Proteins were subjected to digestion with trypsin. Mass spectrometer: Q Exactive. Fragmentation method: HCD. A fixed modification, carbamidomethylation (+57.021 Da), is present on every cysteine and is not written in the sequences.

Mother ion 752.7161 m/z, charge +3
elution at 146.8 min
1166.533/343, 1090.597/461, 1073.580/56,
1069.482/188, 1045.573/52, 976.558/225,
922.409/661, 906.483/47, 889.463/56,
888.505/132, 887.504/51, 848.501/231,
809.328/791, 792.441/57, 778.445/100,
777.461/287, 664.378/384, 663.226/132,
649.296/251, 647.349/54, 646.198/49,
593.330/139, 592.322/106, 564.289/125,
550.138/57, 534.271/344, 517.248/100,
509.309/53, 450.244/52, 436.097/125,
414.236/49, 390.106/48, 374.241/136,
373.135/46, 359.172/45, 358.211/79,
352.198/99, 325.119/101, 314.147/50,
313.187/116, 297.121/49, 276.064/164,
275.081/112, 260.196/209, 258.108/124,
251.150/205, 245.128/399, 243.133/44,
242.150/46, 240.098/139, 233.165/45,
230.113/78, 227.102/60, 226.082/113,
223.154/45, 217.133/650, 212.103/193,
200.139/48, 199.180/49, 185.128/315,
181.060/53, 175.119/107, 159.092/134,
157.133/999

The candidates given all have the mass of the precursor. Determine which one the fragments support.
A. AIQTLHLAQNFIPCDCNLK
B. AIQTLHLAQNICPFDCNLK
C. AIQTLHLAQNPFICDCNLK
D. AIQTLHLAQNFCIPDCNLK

AIQTLHLAQNPFICDCNLK, choice C.

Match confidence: near certain
Fragment ions:
- a2, 157.133
- b2, 185.128
- int. NP, 212.103
- int. PF-CO, 217.133
- int. LH-CO, 223.154
- int. QT, 230.113
- int. IQ, 242.150
- int. PF, 245.128
- int. LH, 251.150
- y2, 260.196
- int. CN, 275.081
- int. CD, 276.064
- b3, 313.187
- int. AQN, 314.147
- int. TLH, 352.198
- int. PFI, 358.211
- int. NPF, 359.172
- y3, 374.241
- int. DCN, 390.106
- b4, 414.236
- int. CDC, 436.097
- int. HLAQ, 450.244
- b5-H2O, 509.309
- y4-NH3, 517.248
- y4, 534.271
- int. CDCN, 550.138
- b6-NH3, 647.349
- y5, 649.296
- b6, 664.378
- b7, 777.461
- y6, 809.328
- b8, 848.501
- y7, 922.409
- b9, 976.558
- y8, 1069.482
- b10-NH3, 1073.580
- b10, 1090.597
- y9, 1166.533